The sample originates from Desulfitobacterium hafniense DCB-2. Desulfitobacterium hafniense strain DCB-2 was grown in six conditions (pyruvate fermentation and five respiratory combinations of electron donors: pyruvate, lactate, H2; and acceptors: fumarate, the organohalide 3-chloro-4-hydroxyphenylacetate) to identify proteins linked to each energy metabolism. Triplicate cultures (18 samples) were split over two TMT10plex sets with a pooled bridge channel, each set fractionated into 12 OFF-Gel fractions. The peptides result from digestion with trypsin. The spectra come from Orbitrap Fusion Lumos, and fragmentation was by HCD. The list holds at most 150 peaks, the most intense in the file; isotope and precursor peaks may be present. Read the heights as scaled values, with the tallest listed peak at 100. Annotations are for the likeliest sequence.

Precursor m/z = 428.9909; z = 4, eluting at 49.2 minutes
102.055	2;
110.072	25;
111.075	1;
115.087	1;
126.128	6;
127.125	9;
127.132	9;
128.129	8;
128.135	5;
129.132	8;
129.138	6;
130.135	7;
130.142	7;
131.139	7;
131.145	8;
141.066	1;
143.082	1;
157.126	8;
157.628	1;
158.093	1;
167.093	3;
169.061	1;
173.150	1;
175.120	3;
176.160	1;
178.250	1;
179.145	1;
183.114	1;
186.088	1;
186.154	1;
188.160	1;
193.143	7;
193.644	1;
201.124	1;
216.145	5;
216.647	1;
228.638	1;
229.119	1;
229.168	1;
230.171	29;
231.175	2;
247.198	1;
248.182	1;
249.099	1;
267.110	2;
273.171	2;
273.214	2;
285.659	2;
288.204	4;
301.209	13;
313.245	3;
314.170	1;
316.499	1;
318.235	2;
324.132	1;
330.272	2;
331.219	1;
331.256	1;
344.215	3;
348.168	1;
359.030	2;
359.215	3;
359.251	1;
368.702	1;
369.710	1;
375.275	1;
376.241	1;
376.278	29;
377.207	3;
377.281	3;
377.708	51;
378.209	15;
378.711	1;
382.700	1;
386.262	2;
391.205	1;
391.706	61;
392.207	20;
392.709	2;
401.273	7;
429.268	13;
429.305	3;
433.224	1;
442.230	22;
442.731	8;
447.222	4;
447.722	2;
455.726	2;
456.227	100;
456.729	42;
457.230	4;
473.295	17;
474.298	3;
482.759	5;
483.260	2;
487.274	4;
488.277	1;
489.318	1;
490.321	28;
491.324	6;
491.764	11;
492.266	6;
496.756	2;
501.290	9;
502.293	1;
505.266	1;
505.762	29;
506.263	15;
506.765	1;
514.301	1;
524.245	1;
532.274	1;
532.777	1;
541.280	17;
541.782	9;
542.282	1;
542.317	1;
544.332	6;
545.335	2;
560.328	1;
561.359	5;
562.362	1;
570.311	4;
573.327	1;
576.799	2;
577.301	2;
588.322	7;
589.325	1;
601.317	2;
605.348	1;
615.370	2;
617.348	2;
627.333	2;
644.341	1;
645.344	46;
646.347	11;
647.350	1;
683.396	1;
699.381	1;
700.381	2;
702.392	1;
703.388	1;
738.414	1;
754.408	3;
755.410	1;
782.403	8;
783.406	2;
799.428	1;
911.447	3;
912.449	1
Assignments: b6(2+) = 456.227 | b5(2+) = 391.706 | b4 = 645.344 | b6(2+) 13C = 456.729 | b7(2+) = 505.762 | y1 = 376.278 | whole tag = 230.171 | y2 = 490.321 | imm(H) = 110.072 | b5(2+) 13C = 392.207 | y2-NH3 = 473.295 | b8(2+) = 541.280 | b7(2+) 13C = 506.263 | b4 13C = 646.347 | reporter = 127.125 | b8(2+) 13C = 541.782 | reporter = 127.132 | reporter = 131.145 | b5 = 782.403 | reporter = 128.129 | reporter = 129.132 | reporter = 131.139 | reporter = 130.135 | reporter = 130.142 | b3 = 588.322 | reporter = 126.128 | y3-NH3 = 544.332 | y2 13C = 491.324 | reporter = 129.138 | y3 = 561.359 | reporter = 128.135 | b3-H2O = 570.311 | b6(2+) 13C2 = 457.230 | b6-H2O(2+) = 447.222 | b2 = 487.274 | y1 13C = 377.281 | y2-NH3 13C = 474.298 | a5 = 754.408 | b1 = 359.215 | b6 = 911.447 | b5 13C = 783.406 | b9(2+) = 576.799 | b4-H2O = 627.333 | a4 = 617.348 | internal HE = 267.110 | y3-NH3 13C = 545.335 | whole tag 13C = 231.175 | b5(2+) 13C2 = 392.709 | b7-H2O(2+) = 496.756 | imm(E) = 102.055 | b6-H2O(2+) 13C = 447.722 | b9(2+) 13C = 577.301 | y4-NH3 = 615.370 | a3 = 560.328 | b8-H2O(2+) = 532.274 | internal AN = 186.088 | b7(2+) 13C2 = 506.765 | b8(2+) 13C2 = 542.282 | internal GHE = 324.132 | b6 13C = 912.449 | internal AA-CO = 115.087 | imm(H) 13C = 111.075 | b3 13C = 589.325 | b5-H2O(2+) = 382.700 | a5 13C = 755.410 | b4 13C2 = 647.350 | y1-NH3 = 359.251 | a1 = 331.219 | internal EV-CO = 201.124 | internal HE-H2O = 249.099 | b2 13C = 488.277 | y3 13C = 562.362 | internal AN-CO = 158.093 | internal EV = 229.119 | b8-H2O(2+) 13C = 532.777 | internal AA = 143.082
First choice: (tmt)-EQTGHEVAAANK(tmt) - very strong, 99%
Formula: C67[13C]8H123N19[15N]2O24
Matched intensity: 72%
Cleavages seen: 11 of 11
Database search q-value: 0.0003
From protein: Methyl-accepting chemotaxis sensory transducer (Dhaf_3774, B8FRN0)
Position in protein: 172-183
Observed mass: 1711.934 Da
Residues whose order the peaks leave open: none